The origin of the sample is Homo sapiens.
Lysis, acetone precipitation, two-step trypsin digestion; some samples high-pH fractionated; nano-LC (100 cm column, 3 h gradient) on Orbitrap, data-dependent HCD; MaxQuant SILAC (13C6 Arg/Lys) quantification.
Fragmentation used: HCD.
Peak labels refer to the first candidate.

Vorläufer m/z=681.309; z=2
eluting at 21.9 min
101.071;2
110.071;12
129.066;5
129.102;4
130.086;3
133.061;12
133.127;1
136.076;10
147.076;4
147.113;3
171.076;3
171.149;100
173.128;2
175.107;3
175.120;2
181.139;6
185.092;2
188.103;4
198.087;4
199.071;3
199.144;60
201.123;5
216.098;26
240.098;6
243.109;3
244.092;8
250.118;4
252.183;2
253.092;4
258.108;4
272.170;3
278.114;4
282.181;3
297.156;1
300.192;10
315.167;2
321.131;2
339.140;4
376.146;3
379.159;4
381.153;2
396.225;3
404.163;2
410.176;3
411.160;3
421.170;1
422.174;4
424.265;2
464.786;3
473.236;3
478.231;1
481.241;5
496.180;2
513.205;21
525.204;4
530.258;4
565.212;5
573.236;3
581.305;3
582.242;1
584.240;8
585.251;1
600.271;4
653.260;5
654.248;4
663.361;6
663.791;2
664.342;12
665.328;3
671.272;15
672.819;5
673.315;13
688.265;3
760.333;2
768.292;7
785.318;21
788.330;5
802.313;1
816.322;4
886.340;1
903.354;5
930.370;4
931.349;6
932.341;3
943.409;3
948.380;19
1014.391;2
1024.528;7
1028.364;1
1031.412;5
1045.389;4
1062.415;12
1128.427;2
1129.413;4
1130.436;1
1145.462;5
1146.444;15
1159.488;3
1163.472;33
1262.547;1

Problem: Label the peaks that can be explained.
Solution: 101.07 = imm(Q), 110.07 = imm(H), 133.06 = y1, 136.08 = imm(Y), 171.15 = a2, 173.13 = int(VT-CO), 188.10 = int(TN-CO), 198.09 = int(TN-H2O), 199.14 = b2, 201.12 = int(VT), 216.10 = int(TN), 243.11 = y2-H2O, 244.09 = y2-NH3, 250.12 = int(NY-CO), 253.09 = int(HD), 278.11 = int(NY), 282.18 = b3-H2O, 297.16 = int(VTN-H2O), 300.19 = b3, 315.17 = int(VTN), 376.15 = y3, 379.16 = int(TNY), 381.15 = int(HDQ), 396.23 = b4-H2O, 410.18 = int(NSAH), 411.16 = int(SAHD), 478.23 = int(VTNY), 496.18 = y4-NH3, 513.21 = y4, 573.24 = y10-H2O(2+), 582.24 = y10(2+), 584.24 = y5, 653.26 = y6-H2O, 654.25 = y6-NH3, 671.27 = y6, 768.29 = y7-NH3, 785.32 = y7, 930.37 = y8-H2O, 931.35 = y8-NH3, 948.38 = y8, 1045.39 = y9-NH3, 1062.42 = y9, 1145.46 = y10-H2O, 1146.44 = y10-NH3, 1163.47 = y10, 1262.55 = y11

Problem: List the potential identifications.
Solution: VVTNYNSAHDQN, confident

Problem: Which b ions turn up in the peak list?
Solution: b2 and b3.

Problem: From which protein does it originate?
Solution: Protein-glutamine gamma-glutamyltransferase 2 (TGM2, P21980), residues 297 to 308.

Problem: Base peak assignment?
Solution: m/z 171.149 is labelled a2, which refers to the first 2 residues (VV), charge 1+, minus CO.